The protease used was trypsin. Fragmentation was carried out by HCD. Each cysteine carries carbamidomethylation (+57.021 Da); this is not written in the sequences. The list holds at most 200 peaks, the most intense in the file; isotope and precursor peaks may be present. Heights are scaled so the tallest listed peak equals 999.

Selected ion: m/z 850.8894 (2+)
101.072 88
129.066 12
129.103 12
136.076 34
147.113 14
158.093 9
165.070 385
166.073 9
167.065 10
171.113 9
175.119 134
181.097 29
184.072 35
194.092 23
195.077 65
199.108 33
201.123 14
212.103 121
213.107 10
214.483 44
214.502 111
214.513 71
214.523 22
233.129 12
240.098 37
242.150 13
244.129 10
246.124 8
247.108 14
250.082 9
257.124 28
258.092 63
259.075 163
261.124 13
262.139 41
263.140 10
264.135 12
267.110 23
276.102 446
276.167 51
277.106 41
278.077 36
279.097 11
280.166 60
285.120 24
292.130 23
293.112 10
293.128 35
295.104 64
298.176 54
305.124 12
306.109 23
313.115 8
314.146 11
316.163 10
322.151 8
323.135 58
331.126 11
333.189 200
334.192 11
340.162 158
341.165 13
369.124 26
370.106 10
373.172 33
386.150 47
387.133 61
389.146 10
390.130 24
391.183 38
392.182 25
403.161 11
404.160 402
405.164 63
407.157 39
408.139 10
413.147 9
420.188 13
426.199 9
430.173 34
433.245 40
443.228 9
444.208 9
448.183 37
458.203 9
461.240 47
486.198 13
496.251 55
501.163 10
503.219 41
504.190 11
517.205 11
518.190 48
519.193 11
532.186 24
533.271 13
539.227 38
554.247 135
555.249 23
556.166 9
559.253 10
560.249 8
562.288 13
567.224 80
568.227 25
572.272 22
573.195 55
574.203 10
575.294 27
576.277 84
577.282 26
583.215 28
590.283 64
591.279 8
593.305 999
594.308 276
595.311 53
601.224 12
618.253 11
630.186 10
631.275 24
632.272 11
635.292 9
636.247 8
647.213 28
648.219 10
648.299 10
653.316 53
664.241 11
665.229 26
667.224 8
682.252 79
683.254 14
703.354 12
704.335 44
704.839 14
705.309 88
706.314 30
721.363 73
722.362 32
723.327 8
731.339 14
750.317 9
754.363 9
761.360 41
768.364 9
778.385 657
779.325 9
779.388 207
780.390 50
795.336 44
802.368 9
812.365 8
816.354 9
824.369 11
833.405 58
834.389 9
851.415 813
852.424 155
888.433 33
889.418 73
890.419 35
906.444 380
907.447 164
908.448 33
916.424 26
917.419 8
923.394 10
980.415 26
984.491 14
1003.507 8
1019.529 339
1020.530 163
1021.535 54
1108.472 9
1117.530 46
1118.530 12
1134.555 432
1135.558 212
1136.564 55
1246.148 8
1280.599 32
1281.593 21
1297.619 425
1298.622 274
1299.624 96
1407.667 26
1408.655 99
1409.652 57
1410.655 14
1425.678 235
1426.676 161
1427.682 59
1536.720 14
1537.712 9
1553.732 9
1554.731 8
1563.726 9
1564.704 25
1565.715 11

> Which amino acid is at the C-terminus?
The residue is arginine (R).

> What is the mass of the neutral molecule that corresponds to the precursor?
The calculation (m/z − 1.00728) × 2 returns 1699.764 Da.

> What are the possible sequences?
1. M(ox)QQYDLQGQPYGTR (99%)

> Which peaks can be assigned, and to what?
175.119: y1, 276.167: y2, 333.189: y3, 496.251: y4, 593.305: y5, 721.363: y6, 778.385: y7, 906.444: y8, 1019.529: y9, 1134.555: y10, 1297.619: y11, 1425.678: y12, 1553.732: y13, 276.102: b2, 404.160: b3, 567.224: b4, 682.252: b5, 795.336: b6, 923.394: b7, 980.415: b8, 1108.472: b9, 158.093: y1-NH3, 316.163: y3-NH3, 575.294: y5-H2O, 576.277: y5-NH3, 703.354: y6-H2O, 704.335: y6-NH3, 761.360: y7-NH3, 888.433: y8-H2O, 889.418: y8-NH3, 1117.530: y10-NH3, 1280.599: y11-NH3, 1407.667: y12-H2O, 1408.655: y12-NH3, 1536.720: y13-NH3, 768.364: y13-H2O^2, 212.103: b2-CH4SO, 258.092: b2-H2O, 259.075: b2-NH3, 340.162: b3-CH4SO, 386.150: b3-H2O, 387.133: b3-NH3, 618.253: b5-CH4SO, 664.241: b5-H2O, 665.229: b5-NH3, 731.339: b6-CH4SO, 539.227: a4, 233.129: int PY-CO, 242.150: int LQ, 257.124: int QQ, 261.124: int PY, 264.135: int QY-CO, 279.097: int YD, 292.130: int QY, 314.146: int QGQ, 392.182: int YDL, 407.157: int QYD, 420.188: int QQY, 101.072: immonium Q, 136.076: immonium Y, 213.107: b2-CH4SO isotope, 277.106: b2 isotope, 334.192: y3 isotope, 341.165: b3-CH4SO isotope, 405.164: b3 isotope, 568.227: b4 isotope, 577.282: y5-NH3 isotope, 594.308: y5 isotope, 595.311: y5 2nd isotope, 683.254: b5 isotope, 722.362: y6 isotope, 779.388: y7 isotope, 780.390: y7 2nd isotope, 890.419: y8-NH3 isotope, 907.447: y8 isotope, 908.448: y8 2nd isotope, 1020.530: y9 isotope, 1021.535: y9 2nd isotope, 1118.530: y10-NH3 isotope, 1135.558: y10 isotope, 1136.564: y10 2nd isotope, 1281.593: y11-NH3 isotope, 1298.622: y11 isotope, 1299.624: y11 2nd isotope, 1409.652: y12-NH3 isotope, 1410.655: y12-NH3 2nd isotope, 1426.676: y12 isotope, 1427.682: y12 2nd isotope, 1537.712: y13-NH3 isotope, 1554.731: y13 isotope

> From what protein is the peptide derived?
BOS complex subunit NCLN (NCLN, Q969V3, Homo sapiens), residues 51 to 64.

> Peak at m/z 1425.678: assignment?
The peak at m/z 1425.678 comes from y12, that is, the last 12 residues (QYDLQGQPYGTR), charge 1+.

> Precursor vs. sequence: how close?
Compared with the calculated m/z (850.8885), the error amounts to +1.1 ppm.